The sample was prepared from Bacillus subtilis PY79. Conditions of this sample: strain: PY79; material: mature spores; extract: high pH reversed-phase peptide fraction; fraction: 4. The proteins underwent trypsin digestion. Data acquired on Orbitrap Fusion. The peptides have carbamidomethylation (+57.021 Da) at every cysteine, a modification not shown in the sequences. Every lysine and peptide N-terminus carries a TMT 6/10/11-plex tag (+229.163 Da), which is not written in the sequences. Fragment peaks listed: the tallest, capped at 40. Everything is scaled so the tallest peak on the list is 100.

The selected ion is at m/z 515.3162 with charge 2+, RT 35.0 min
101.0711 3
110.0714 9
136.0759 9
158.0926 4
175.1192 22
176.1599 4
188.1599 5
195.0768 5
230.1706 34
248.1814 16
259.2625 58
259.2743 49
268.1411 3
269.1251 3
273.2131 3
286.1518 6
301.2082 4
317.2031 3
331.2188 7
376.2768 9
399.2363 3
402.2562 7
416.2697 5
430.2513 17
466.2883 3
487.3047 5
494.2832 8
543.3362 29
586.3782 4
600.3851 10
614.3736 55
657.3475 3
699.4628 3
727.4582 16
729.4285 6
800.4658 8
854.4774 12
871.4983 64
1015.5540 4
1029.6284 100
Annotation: Imm-Q at 101.0711, y1-NH3 at 158.0926, y1 at 175.1192, intact tag at 230.1706, a1 at 273.2131, y2-NH3 at 286.1518, b1 at 301.2082, y3-NH3 at 399.2363, a2 at 402.2562, b2 at 430.2513, y4 at 487.3047, b3 at 543.3362, a4 at 586.3782, y5 at 600.3851, b4 at 614.3736, a5 at 699.4628, b5 at 727.4582, y6 at 729.4285, prec at 1029.6284
Shortlist:
* AELALQR (very high, 99%)
Share of listed intensity explained: 54%
Bond coverage: 6 of 6
Protein: ATP synthase epsilon chain (atpC, P37812)
Location: 116-122
Measured neutral mass: 1028.618 Da
Order not shown by the fragments: none